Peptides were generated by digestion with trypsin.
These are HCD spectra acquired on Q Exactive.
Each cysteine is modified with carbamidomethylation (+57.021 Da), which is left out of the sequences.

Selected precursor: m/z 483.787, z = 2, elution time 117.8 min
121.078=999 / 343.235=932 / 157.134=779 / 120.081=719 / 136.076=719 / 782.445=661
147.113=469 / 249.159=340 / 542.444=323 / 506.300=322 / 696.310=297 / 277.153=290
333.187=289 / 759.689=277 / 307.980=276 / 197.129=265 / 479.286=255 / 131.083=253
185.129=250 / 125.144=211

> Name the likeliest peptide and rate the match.
* ALYIYPVK	probable

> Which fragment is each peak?
y1 at 147.113, y3 at 343.235, y4 at 506.300, y6 at 782.445, b2 at 185.129, a2 at 157.134, int PV at 197.129, int LY-CO at 249.159, int LY at 277.153, imm Y at 136.076

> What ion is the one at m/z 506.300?
Peak m/z 506.300 -> y4: the last 4 residues (YPVK), charge 1+.

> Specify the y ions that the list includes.
y1, y3, y4 and y6.

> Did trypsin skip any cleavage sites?
Zero.